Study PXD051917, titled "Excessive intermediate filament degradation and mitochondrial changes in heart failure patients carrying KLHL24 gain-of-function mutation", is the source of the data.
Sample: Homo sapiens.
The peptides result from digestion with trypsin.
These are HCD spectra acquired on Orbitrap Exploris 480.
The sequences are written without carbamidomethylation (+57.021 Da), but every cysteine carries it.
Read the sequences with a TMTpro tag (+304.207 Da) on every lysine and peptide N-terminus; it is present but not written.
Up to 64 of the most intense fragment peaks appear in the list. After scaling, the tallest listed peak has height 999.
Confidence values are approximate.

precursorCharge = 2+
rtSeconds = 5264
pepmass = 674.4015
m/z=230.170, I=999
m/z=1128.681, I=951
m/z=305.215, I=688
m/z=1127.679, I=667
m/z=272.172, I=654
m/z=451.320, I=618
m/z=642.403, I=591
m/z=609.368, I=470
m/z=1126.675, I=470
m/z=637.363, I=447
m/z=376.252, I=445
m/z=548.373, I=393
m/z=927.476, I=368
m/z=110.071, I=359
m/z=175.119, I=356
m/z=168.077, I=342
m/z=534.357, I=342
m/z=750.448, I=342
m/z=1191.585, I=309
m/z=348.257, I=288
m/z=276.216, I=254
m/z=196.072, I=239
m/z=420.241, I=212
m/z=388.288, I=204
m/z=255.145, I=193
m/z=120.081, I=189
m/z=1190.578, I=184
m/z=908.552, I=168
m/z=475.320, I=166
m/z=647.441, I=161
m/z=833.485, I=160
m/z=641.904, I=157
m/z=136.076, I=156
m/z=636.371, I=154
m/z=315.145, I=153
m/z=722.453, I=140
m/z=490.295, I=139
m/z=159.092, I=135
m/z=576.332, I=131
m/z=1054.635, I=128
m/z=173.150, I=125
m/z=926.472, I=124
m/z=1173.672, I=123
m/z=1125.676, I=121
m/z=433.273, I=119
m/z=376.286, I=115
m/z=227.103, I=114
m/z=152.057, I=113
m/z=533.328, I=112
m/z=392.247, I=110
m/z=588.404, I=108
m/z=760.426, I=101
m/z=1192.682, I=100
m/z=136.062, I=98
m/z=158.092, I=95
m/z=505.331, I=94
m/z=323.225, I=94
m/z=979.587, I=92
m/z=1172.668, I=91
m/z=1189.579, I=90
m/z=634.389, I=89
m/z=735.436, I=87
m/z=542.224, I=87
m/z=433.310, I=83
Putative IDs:
1. AGGFLM[Oxidation]K: 99%
PTMs: oxidation on M6
Monoisotopic mass: 1346.7877 Da
Precursor error: +0.5 ppm
Explained intensity: 34%
Order not shown by the fragments: none
Peaks accounted for:
ion	m/z
immonium F	120.081
intact tag	305.215
a(1)	348.257
b(1)	376.252
b(2)	433.273
y(1)-H2O	433.310
y(1)	451.320
b(3)	490.295
y(2)-CH4SO	534.357
a(4)	609.368
b(4)	637.363
precursor-CH4SO^2	642.403
y(3)-CH4SO	647.441
a(5)	722.453
b(5)	750.448
b(6)-CH4SO	833.485
y(6)-CH4SO	908.552